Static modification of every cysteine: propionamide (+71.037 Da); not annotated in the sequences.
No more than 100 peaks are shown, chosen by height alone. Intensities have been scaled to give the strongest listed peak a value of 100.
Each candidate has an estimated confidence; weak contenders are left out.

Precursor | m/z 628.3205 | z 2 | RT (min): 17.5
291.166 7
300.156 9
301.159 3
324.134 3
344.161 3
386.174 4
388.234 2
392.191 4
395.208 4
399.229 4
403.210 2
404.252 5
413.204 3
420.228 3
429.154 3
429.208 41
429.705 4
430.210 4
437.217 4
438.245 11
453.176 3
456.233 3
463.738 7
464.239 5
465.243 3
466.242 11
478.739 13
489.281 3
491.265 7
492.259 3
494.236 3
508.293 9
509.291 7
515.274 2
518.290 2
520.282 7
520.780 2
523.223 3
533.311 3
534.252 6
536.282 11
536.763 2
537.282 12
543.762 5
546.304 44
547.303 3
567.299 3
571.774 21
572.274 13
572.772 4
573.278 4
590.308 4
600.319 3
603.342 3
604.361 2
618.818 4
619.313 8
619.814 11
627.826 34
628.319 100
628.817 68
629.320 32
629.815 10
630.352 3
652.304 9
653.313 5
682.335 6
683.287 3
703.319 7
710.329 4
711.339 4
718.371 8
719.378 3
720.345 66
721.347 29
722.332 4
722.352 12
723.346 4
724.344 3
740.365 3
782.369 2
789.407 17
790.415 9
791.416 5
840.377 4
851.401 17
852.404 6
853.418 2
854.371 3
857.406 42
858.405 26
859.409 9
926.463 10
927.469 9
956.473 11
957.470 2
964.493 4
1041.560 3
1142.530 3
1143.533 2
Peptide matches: {"LGEVHCGTNVR": "99%"}
Mods: only the fixed ones | Calculated monoisotopic mass: 1254.6139 Da | Precursor error: +10.0 ppm | Bonds covered: 7 of 10 | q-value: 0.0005 | Taxon: Homo sapiens | Observed mass: 1254.626 Da | Order taken from the database: G2-E3, N9-R11
Peak annotations: 628.32 [p++], 628.82 [p++ M+1], 720.35 [y6], 546.30 [y5], 857.41 [y7], 429.21 [y7++], 629.32 [p++ M+2], 721.35 [y6 M+1], 858.41 [y7 M+1], 571.77 [y10++], 572.27 [y10++ M+1], 478.74 [y8++], 722.35 [y6 M+2], 619.81 [p-NH3++], 536.28 [b5], 956.47 [y8], 859.41 [y7 M+2], 300.16 [b3], 619.31 [p-H2O++], 703.32 [y6-NH3], 682.34 [a6], 534.25 [y9-H2O++], 399.23 [b4], 573.28 [y10++ M+3], 840.38 [y7-NH3], 710.33 [b6], 572.77 [y10++ M+2], 547.30 [y5 M+1], 301.16 [b3 M+1], 489.28 [y4], 1142.53 [y10], 1143.53 [y10 M+1], 388.23 [y3], 957.47 [y8 M+1]

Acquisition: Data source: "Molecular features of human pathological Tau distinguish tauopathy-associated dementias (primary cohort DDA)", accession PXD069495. organism=Homo sapiens. The sample: material: cerebral cortex; clinical group: Alzheimer disease; extract: sarkosyl-insoluble fraction. The sample was digested using trypsin. Mass spectrometer used: timsTOF Pro.